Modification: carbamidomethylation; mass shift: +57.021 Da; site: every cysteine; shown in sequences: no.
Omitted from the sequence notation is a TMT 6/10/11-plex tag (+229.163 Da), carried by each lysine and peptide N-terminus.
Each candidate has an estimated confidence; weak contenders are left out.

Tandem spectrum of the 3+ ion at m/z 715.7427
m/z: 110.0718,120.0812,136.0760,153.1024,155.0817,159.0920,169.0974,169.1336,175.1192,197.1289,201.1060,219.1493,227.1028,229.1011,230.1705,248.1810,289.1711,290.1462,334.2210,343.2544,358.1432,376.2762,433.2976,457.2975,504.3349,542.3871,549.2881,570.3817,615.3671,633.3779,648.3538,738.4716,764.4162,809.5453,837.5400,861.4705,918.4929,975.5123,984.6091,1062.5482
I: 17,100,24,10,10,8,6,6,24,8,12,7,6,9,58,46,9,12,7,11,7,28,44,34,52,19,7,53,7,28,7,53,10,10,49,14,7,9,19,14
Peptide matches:
1. LNIPAVFVSGGPMEAGK | 0.99
Chemical formula: C92[13C]8H163N21[15N]2O26S
Calculated mass: 2144.2069 Da
Cleavages seen: 15 of 16
Organism: Synechococcus elongatus
Precursor neutral mass: 2144.206 Da
Order taken from the database: P4-A5
Fragment assignments:
F immonium 120.0812
int GP 155.0817
int PA 169.0974
int PM-CO 201.1060
int PM 229.1011
whole tag 230.1705
b1 343.2544
int PME 358.1432
y1 376.2762
y2 433.2976
b2 457.2975
y3 504.3349
a3 542.3871
b3 570.3817
y4-H2O 615.3671
y4 633.3779
b5 738.4716
y5 764.4162
a6 809.5453
b6 837.5400
y6 861.4705
y7 918.4929
y8 975.5123
b7 984.6091
y9 1062.5482

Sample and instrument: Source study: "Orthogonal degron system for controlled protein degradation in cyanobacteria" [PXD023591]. Organism of origin: Synechococcus elongatus PCC 7942 = FACHB-805. The study installs and optimizes an orthogonal degron system for inducible, controlled protein degradation in the cyanobacterium Synechococcus elongatus PCC 7942. Proteome-wide effects were assessed by TMT-labelled quantitative proteomics comparing uninduced cultures with cultures induced for 2 h and 4 h, three replicates each, all multiplexed in one run. Experimental condition: strain: PCC 7942; method: TMT labelling, nanoLC-MS/MS Q Exactive HF-X, HCD DDA; mixed conditions: uninduced, 2 h induced, 4 h induced degron system (3 replicates each). Enzyme used for proteolysis: trypsin.